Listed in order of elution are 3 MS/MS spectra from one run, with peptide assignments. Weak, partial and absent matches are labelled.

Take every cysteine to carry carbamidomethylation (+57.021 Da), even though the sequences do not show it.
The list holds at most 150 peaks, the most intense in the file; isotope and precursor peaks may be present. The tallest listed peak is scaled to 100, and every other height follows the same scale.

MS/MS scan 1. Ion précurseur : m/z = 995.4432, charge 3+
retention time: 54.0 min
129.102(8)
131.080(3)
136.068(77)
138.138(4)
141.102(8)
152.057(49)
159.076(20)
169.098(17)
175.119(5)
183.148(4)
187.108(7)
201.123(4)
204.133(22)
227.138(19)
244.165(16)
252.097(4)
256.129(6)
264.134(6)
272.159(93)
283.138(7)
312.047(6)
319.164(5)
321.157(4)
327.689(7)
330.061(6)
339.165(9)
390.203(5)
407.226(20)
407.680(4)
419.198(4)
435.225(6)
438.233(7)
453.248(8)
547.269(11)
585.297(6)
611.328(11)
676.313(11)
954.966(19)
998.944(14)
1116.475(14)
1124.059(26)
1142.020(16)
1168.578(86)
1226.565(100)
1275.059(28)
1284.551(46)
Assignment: no confident match

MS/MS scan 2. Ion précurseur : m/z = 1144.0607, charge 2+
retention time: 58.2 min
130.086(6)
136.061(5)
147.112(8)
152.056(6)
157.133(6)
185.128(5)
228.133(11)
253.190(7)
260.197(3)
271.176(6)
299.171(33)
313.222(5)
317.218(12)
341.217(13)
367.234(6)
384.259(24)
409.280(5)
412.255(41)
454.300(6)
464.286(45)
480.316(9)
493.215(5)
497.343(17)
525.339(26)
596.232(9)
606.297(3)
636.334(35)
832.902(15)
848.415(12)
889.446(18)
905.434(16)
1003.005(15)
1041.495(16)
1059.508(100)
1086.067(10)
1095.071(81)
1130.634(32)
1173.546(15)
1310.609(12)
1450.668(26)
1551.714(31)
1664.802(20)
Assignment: unidentified

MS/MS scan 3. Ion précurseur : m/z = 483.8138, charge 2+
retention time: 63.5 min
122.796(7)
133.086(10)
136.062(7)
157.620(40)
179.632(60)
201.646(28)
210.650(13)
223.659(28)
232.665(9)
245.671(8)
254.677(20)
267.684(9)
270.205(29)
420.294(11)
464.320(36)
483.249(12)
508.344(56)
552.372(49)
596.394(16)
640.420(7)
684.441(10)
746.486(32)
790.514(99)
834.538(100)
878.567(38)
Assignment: LVINRVPR
Reliability: 0.35
Also possible: -
Peak identities: 596.394 b5

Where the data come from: The material is from Homo sapiens. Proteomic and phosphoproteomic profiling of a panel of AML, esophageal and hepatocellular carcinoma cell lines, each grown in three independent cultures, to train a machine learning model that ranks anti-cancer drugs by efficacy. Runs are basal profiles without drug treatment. Sample conditions: material: cancer cell line. Digestion: trypsin. Data were collected on Q Exactive Plus.